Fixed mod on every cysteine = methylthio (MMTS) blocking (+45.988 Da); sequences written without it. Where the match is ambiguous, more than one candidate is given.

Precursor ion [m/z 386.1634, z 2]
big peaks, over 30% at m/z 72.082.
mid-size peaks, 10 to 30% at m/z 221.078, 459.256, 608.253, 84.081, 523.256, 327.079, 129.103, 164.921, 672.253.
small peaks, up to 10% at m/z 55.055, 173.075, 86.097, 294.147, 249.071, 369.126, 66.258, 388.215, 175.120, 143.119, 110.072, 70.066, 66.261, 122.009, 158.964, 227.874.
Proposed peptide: VCASAM(ox)K (strong, 95%)
Modifications: oxidation on M6
Chemical formula: C29H54N8O10S3
Theoretical neutral mass: 770.3125 Da
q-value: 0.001
Organism: Saccharomyces cerevisiae
Order taken from the database: A3-A5, M6-K7
Annotated peaks: imm(V) (72.082), imm(K-NH3) (84.081), y1-H2O+ (129.103), a2+ (221.078), b2+ (249.071), y2+ (294.147), y5-CH4SO+ (459.256), y5+ (523.256), y6-CH4SO+ (608.253), y6+ (672.253)

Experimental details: Biological source: Saccharomyces cerevisiae. Proteolysis: trypsin. Measured on Q Exactive.